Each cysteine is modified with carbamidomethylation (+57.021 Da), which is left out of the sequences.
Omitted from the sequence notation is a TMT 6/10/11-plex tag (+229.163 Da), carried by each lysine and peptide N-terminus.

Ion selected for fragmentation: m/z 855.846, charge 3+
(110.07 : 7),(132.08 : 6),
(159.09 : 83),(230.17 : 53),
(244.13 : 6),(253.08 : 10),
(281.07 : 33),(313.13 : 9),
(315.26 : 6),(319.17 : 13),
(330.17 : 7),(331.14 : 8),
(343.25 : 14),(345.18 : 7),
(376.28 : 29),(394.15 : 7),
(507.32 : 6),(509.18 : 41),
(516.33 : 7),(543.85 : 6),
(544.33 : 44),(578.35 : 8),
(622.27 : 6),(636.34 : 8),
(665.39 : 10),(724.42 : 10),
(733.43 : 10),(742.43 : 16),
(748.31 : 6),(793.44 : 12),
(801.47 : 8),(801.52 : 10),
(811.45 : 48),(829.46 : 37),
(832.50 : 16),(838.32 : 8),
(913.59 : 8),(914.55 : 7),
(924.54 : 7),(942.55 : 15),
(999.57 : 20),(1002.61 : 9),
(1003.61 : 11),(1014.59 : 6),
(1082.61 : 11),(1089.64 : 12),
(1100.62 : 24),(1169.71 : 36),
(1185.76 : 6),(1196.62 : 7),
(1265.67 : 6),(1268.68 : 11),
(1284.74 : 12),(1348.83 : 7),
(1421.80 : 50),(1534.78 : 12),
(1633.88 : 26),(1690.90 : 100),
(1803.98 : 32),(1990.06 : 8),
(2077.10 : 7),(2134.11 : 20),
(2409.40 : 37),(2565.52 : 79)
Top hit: VKDLATVYVDVLKDSGR (90%)
PTMs: only the fixed ones
Chemical formula: C107[13C]12H200N25[15N]3O33
Calculated monoisotopic mass: 2564.5146 Da
Bond coverage: 6 of 16
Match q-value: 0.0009
From protein: Apolipoprotein A-I (APOA1, P02647)
Position in protein: 35-51
Neutral mass: 2564.516 Da
Identified fragments: {"tag ion": 230.17, "y3": 319.17, "b6^2": 543.85, "b3": 801.52, "y7": 1003.61, "y8-H2O": 1100.62, "b7": 1185.76, "b8": 1348.83, "parent": 2565.52}

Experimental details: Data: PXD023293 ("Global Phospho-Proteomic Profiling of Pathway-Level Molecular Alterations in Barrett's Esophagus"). Material from Homo sapiens was analysed. Proteins were digested with trypsin. Mass spectrometer: Q Exactive HF-X. Charge deconvolution was applied to those fragments whose charge was readable.